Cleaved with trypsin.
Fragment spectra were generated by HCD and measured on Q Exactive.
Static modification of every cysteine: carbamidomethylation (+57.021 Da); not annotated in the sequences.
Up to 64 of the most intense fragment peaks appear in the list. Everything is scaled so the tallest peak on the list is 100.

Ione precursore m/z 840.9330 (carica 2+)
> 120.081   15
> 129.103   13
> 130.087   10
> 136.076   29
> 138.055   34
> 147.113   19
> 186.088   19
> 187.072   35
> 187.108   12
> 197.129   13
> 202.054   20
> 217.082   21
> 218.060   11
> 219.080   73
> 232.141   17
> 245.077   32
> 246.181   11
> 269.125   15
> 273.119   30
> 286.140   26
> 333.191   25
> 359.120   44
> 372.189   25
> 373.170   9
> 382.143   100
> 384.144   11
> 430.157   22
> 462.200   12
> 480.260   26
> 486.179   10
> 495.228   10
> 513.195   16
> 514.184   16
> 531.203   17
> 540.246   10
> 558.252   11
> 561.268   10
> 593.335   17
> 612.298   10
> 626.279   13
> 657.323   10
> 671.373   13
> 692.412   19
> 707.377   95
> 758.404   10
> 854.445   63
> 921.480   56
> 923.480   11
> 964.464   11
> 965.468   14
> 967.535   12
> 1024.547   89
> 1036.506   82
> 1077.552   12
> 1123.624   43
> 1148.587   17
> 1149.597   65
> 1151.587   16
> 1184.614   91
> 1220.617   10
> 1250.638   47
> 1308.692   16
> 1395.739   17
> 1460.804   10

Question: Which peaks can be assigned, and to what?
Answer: 147.113 is y1+ +K; 246.181 is y2+ +V; 707.377 is y6+; 854.445 is y7+ +F; 967.535 is y8+ +L; 1024.547 is y9+ +G; 1123.624 is y10+ +V; 1308.692 is y12+ +GQ; 1395.739 is y13+ +S; 187.072 is b2+ +GE; 286.140 is b3+ +V; 373.170 is b4+ +S; 558.252 is b6+ +GQ; 657.323 is b7+ +V; 129.103 is y1-H2O+; 130.087 is y1-NH3+; 540.246 is b6-H2O+; 273.119 is internal SGQ; 372.189 is internal VSGQ; 462.200 is internal PSNY; 561.268 is internal PSNYV; 120.081 is immonium F; 136.076 is immonium Y

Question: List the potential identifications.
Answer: GEVSGQVGLFPSNYVK - 0.99

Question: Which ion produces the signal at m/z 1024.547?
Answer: m/z 1024.547 is assigned as y9+, that is, the last 9 residues (GLFPSNYVK), charge 1+.

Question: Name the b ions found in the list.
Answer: b2, b3, b4, b6 and b7.

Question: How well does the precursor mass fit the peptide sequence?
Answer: theoretical_mz=840.9332; error=-0.3 ppm.

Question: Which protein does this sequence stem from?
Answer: Intersectin-1 (Itsn1, Q9Z0R4), residues 1188 to 1203.